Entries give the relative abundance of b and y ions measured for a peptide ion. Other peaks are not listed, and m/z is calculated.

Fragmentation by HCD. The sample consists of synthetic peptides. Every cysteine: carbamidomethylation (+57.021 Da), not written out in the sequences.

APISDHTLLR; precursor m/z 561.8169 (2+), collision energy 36
- 169.097, 44 <b2>
- 175.119, 22 <y1>
- 282.181, 5 <b3>
- 288.203, 5 <y2>
- 320.200, 9 <y5²⁺>
- 369.213, 3 <b4>
- 377.714, 3 <y6²⁺>
- 401.287, 5 <y3>
- 421.230, 17 <y7²⁺>
- 477.772, 13 <y8²⁺>
- 484.240, 2 <b5>
- 502.335, 17 <y4>
- 526.298, 34 <y9²⁺>
- 639.394, 59 <y5>
- 722.347, 1 <b7>
- 754.421, 18 <y6>
- 841.453, 100 <y7>
- 954.537, 43 <y8>
- 1051.589, 7 <y9>

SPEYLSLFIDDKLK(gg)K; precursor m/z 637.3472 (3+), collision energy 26
- 147.113, 6 <y1>
- 185.092, 34 <b2>
- 314.135, 23 <b3>
- 315.719, 4 <y4²⁺>
- 373.232, 6 <y5²⁺>
- 430.745, 4 <y6²⁺>
- 477.198, 11 <b4>
- 487.287, 8 <y7²⁺>
- 560.822, 13 <y8²⁺>
- 590.282, 8 <b5>
- 617.364, 11 <y9²⁺>
- 630.430, 4 <y4>
- 660.880, 57 <y10²⁺>
- 677.314, 2 <b6>
- 717.422, 62 <y11²⁺>
- 745.457, 6 <y5>
- 790.398, 6 <b7>
- 798.953, 79 <y12²⁺>
- 860.484, 17 <y6>
- 863.475, 100 <y13²⁺>
- 912.001, 11 <y14²⁺>
- 937.467, 4 <b8>
- 973.568, 9 <y7>
- 1120.636, 6 <y8>
- 1320.752, 2 <y10>

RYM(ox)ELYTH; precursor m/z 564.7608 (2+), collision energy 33
- 156.077, 100 <y1>
- 257.124, 25 <y2>
- 320.172, 2 <b2>
- 420.188, 5 <y3>
- 533.272, 23 <y4>
- 596.250, 12 <b4>
- 709.334, 10 <b5>
- 872.397, 16 <b6>
- 973.445, 19 <b7>

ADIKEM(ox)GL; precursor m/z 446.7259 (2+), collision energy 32
- 132.102, 41 <y1>
- 187.071, 59 <b2>
- 189.123, 37 <y2>
- 297.152, 1 <y5²⁺>
- 300.155, 3 <b3>
- 336.159, 22 <y3>
- 352.668, 2 <b6²⁺>
- 353.694, 2 <y6²⁺>
- 428.250, 4 <b4>
- 465.201, 12 <y4>
- 557.293, 18 <b5>
- 593.296, 100 <y5>
- 704.328, 7 <b6>
- 706.380, 69 <y6>
- 761.350, 18 <b7>
- 821.407, 31 <y7>

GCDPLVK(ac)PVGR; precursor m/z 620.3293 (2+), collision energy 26
- 175.119, 1 <y1>
- 218.059, 15 <b2>
- 232.140, 8 <y2>
- 333.086, 20 <b3>
- 349.221, 2 <y6²⁺>
- 405.763, 2 <y7²⁺>
- 428.262, 58 <y4>
- 430.139, 4 <b4>
- 454.290, 100 <y8²⁺>
- 511.803, 15 <y9²⁺>
- 543.223, 9 <b5>
- 591.819, 2 <y10²⁺>
- 598.367, 59 <y5>
- 642.292, 24 <b6>
- 697.436, 32 <y6>
- 810.520, 9 <y7>
- 812.397, 20 <b7>
- 907.572, 60 <y8>
- 1008.518, 2 <b9>
- 1022.599, 27 <y9>

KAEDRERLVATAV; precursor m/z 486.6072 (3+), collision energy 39
- 118.086, 100 <y1>
- 189.123, 37 <y2>
- 200.139, 3 <b2>
- 443.230, 20 <b7²⁺>
- 444.209, 5 <b4>
- 499.773, 10 <b8²⁺>
- 507.806, 8 <y9²⁺>
- 549.307, 37 <b9²⁺>
- 565.320, 8 <y10²⁺>
- 584.825, 41 <b10²⁺>
- 629.841, 9 <y11²⁺>
- 635.349, 69 <b11²⁺>
- 665.360, 46 <y12²⁺>
- 670.868, 27 <b12²⁺>